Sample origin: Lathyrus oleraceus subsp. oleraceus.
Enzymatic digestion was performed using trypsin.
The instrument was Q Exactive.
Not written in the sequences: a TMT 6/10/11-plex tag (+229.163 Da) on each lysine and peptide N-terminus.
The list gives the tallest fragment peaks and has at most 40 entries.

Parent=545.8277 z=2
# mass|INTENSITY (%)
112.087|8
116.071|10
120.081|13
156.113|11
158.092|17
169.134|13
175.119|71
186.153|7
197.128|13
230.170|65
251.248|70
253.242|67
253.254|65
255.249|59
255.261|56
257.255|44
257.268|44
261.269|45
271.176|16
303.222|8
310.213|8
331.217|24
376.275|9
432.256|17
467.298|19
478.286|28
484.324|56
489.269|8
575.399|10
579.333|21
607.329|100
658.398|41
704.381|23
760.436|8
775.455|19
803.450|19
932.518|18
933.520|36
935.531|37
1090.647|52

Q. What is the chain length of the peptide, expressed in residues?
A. 7 residues in total.

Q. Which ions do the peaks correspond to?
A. 175.119 (y1), 484.324 (y4), 760.436 (y6), 331.217 (b1), 478.286 (b2), 607.329 (b3), 704.381 (b4), 803.450 (b5), 158.092 (y1-NH3), 271.176 (y2-NH3), 467.298 (y4-NH3), 303.222 (a1), 579.333 (a3), 775.455 (a5), 1090.647 (prec), 310.213 (internal-PVL), 112.087 (imm R-NH3), 120.081 (imm F), 230.170 (intact tag)

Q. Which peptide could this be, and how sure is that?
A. {"TFEPVLR": "99%"}

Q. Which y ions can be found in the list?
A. y1, y4 and y6.

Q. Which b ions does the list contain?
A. b1, b2, b3, b4 and b5.

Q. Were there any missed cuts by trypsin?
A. Missed cleavages: none.

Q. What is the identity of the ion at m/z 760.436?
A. Identity of m/z 760.436: y6 - the last 6 residues (FEPVLR), charge 1+.